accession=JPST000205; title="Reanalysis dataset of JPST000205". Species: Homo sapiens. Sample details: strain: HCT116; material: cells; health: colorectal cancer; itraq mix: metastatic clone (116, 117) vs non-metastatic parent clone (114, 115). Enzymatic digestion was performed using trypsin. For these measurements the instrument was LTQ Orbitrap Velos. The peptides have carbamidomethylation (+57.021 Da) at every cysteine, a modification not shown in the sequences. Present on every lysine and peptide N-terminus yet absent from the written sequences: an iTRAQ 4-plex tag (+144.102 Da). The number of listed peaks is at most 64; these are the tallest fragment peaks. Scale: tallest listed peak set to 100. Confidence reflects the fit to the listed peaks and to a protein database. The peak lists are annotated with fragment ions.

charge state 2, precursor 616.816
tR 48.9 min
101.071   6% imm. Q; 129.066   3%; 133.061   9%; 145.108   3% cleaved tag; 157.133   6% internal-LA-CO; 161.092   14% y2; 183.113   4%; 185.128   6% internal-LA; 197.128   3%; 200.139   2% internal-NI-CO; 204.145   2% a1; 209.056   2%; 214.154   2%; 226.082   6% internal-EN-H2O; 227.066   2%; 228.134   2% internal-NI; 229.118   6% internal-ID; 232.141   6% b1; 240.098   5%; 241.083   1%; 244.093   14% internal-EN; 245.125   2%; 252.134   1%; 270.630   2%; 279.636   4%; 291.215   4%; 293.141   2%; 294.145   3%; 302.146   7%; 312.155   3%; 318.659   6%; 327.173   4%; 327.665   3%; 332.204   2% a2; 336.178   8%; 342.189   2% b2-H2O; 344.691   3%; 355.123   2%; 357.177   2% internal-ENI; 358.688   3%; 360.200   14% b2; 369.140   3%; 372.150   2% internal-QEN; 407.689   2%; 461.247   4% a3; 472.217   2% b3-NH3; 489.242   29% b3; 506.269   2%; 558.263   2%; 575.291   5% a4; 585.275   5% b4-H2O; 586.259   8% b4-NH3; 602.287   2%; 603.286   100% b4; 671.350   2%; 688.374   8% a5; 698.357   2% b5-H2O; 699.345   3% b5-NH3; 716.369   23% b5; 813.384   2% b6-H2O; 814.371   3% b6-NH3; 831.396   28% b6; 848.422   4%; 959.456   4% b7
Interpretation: SQENIDQLAA
Est. probability: 99%
Lower-ranked matches: none close
Modifications: only the fixed ones
Calculated mass: 1231.6166 Da
Intensity explained: 75%
Cleavages seen: 8 of 9
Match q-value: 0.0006
Source protein: Histone PARylation factor 1 (HPF1, Q9NWY4)
Protein positions: 337-346
Observed mass: 1231.617 Da
Order taken from the database: none